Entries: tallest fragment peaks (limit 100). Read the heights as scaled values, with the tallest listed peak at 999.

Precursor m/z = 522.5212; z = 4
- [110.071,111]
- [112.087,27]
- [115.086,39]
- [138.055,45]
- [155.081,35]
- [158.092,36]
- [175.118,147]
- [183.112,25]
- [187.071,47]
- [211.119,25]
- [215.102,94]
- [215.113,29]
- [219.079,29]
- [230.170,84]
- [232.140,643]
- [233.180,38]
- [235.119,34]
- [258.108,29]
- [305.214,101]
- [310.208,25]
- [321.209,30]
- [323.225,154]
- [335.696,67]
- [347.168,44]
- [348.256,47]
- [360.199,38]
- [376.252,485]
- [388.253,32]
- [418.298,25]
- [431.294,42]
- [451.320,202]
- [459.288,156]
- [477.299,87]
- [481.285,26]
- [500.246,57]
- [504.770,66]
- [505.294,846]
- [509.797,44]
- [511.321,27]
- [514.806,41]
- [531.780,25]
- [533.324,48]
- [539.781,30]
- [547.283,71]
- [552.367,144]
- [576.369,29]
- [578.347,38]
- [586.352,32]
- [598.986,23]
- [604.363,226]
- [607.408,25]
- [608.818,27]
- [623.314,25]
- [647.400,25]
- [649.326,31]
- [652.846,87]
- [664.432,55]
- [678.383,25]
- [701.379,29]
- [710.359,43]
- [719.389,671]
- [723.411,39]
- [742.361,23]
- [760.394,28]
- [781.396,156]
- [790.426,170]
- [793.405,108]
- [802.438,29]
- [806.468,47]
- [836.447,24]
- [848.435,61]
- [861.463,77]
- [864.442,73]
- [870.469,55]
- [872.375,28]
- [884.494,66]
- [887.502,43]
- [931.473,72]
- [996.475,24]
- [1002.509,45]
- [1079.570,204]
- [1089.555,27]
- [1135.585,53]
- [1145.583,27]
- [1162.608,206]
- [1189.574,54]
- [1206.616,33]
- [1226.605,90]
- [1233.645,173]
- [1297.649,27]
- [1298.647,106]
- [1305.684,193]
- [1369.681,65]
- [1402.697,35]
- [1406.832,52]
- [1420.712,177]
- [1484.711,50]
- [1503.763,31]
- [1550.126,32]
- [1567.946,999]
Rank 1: (tmtpro)-AEVDAAM(ox)AARPHSIDGR
Probability correct: 99%
Modified residues: a TMTpro tag on the N-terminus and oxidation on M7 | Precursor mass error: +0.3 ppm | Bonds covered: 13 of 16 | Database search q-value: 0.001 | From protein: Heterogeneous nuclear ribonucleoproteins A2/B1 (Hnrnpa2b1, O88569) | Species: Mus musculus | Order taken from the database: A9-R10, P11-H12, S13-I14
Fragment annotation: y1+ at 175.118 | y2+ at 232.140 | y3+ at 347.168 | y5+ at 547.283 | y7+ at 781.396 | y9++ at 504.770 | y10+ at 1079.570 | y11+ at 1226.605 | y12+ at 1297.649 | y12++ at 649.326 | y14++ at 742.361 | b1+ at 376.252 | b2+ at 505.294 | b3+ at 604.363 | b4+ at 719.389 | b5+ at 790.426 | b6+ at 861.463 | y1-NH3+ at 158.092 | y2-NH3+ at 215.113 | y10-NH3++ at 531.780 | y11-CH4SO+ at 1162.608 | y12-CH4SO+ at 1233.645 | y14-CH4SO++ at 710.359 | b3-H2O+ at 586.352 | b4-H2O+ at 701.379 | a1+ at 348.256 | a2+ at 477.299 | a3+ at 576.369 | internal DA at 187.071 | internal VD at 215.102 | internal AM(ox) at 219.079 | internal PH at 235.119 | internal DAA at 258.108 | imm(H) at 110.071 | imm(R-NH3) at 112.087 | intact tag at 305.214

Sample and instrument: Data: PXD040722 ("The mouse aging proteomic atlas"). The sample material stems from Mus musculus. Proteolytic enzyme: trypsin. The mass spectrometer was Orbitrap Fusion Lumos.